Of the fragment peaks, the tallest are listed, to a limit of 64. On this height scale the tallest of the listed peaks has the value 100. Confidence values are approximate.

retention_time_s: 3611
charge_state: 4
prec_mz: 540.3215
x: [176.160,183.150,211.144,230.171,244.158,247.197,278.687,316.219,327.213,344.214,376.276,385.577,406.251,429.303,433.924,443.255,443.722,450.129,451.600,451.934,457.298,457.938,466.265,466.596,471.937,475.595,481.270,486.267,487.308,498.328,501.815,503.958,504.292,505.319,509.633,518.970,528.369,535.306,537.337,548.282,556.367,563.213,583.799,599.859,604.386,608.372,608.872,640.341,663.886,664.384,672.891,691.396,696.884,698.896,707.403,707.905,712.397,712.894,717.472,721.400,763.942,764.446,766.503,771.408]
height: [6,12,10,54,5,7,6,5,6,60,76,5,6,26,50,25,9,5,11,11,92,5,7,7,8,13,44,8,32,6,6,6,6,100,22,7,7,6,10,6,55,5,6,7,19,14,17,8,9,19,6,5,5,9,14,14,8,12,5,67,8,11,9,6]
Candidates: {"[TMT6plex]-NLVPLLLAPENLVEK[TMT6plex] plus a calcium ion in place of two protons (+37.947 Da), site not determined": "probable, 90%"}
Source protein: Atlastin-2 (Atl2, Q6PA06); Protein positions: 326-340; Measured neutral mass: 2157.257 Da
Matched peaks: 183.150 (internal-PL-CO), 211.144 (internal-PL), 230.171 (cleaved tag), 244.158 (y2-H2O++), 316.219 (a1), 344.214 (b1), 376.276 (y1), 429.303 (a2), 450.129 (internal-APE[Cation:Ca]N), 457.298 (b2), 487.308 (y2-H2O), 505.319 (y2), 528.369 (a3), 548.282 (y7++), 556.367 (b3), 583.799 (y8++), 604.386 (y3), 640.341 (y9++), 696.884 (y10++), 717.472 (y4), 766.503 (b5)

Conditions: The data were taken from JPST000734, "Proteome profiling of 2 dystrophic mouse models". The biological material was derived from Mus musculus. Proteolysis was carried out with trypsin. MS instrument: Q Exactive | fragmentation: HCD.